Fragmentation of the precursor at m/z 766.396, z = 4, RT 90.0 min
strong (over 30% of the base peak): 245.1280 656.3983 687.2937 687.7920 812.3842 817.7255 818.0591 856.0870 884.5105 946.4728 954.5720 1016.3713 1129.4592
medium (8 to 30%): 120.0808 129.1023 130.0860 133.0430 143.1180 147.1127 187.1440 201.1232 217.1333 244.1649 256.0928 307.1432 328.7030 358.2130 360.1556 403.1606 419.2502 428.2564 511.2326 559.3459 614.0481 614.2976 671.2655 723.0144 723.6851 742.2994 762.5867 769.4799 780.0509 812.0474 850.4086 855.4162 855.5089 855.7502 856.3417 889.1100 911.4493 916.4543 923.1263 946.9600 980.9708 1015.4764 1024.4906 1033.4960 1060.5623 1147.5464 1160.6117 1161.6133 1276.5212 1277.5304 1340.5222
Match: no peptide assigned

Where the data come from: Proteins were subjected to digestion with trypsin. Note that the data were acquired on Orbitrap Exploris 480 with HCD fragmentation.